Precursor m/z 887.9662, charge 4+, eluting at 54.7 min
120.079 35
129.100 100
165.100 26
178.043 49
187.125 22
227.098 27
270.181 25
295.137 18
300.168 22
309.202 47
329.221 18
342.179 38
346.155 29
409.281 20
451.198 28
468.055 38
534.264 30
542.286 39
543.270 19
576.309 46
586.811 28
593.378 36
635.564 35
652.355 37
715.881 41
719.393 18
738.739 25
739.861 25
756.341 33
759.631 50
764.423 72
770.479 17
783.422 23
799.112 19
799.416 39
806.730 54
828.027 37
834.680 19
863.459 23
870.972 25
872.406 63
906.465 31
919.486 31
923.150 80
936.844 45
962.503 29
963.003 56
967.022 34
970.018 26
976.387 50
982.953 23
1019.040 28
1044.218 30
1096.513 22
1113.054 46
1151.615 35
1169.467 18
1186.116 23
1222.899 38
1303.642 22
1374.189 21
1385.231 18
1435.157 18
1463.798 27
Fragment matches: none
Matches: not identified

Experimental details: Sample organism: Homo sapiens. Sample details: strain: HepaRG; material: differentiated HepaRG cells; genotype: vector control. The protease used was trypsin. Instrument = 6550 iFunnel Q-TOF LC/MS.